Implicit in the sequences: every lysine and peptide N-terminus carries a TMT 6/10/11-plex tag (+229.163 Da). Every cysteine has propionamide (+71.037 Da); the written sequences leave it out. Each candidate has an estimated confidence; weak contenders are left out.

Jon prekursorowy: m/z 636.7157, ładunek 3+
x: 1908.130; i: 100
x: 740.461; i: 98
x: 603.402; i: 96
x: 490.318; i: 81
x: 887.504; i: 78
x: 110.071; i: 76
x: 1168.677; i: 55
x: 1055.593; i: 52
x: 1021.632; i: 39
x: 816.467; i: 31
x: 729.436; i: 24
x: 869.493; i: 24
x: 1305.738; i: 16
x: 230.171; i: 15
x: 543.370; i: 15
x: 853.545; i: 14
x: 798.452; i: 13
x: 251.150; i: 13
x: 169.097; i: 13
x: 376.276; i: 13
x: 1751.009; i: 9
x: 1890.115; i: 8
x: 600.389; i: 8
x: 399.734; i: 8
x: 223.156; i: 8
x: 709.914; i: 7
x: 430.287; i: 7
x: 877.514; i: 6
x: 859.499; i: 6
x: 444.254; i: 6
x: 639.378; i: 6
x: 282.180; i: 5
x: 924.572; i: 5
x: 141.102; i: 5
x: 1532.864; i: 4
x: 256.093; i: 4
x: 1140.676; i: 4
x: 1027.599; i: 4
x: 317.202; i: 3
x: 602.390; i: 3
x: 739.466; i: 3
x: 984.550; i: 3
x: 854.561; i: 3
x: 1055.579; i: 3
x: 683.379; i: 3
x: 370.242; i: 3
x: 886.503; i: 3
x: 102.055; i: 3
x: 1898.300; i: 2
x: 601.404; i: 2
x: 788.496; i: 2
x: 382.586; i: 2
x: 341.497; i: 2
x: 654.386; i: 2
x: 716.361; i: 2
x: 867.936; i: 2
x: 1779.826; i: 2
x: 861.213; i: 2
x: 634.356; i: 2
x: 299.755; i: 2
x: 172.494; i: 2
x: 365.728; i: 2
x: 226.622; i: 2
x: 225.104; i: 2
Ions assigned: prec 1908.13; y4 740.46; y3 603.40; y2 490.32; b7 887.50; imm H 110.07; b10 1168.68; b9 1055.59; y7 1021.63; b6 816.47; b5 729.44; b7-H2O 869.49; b11 1305.74; whole tag 230.17; b3 543.37; y5 853.55; b6-H2O 798.45; internal LH 251.15; internal AP 169.10; y1 376.28; b4 600.39; internal LH-CO 223.16; b12^2+ 709.91; b2 430.29; internal PAL 282.18; internal AP-CO 141.10; b13 1532.86; a10 1140.68; a9 1027.60; b1 317.20; b8 984.55; imm E 102.06
Best candidate: SLLGESAPALHLNK
Conf.: 99%
Mods: only the fixed ones
Formula: C80[13C]8H148N20[15N]2O24
Calculated mass: 1907.1246 Da
Precursor error: +0.4 ppm
Protein match: Arf-GAP domain and FG repeat-containing protein 1 (Agfg1, Q8K2K6)
Residues: 162-175
Protein's organism: Mus musculus
Neutral mass: 1907.125 Da
Residues the ladder does not order: none

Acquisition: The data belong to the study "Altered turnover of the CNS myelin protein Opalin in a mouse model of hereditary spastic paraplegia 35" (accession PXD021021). Sampled organism(s): Mus musculus. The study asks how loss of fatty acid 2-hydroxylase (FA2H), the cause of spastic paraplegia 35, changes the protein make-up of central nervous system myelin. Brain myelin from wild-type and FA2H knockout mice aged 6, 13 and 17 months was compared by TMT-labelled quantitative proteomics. Sample details: material: brain myelin; mixed conditions: wild type and FA2H knockout at 6, 13 and 17 months. Protease used: trypsin. Data were collected on LTQ Orbitrap Velos. Fragment m/z values are singly charged equivalents where a charge could be assigned, and as recorded otherwise.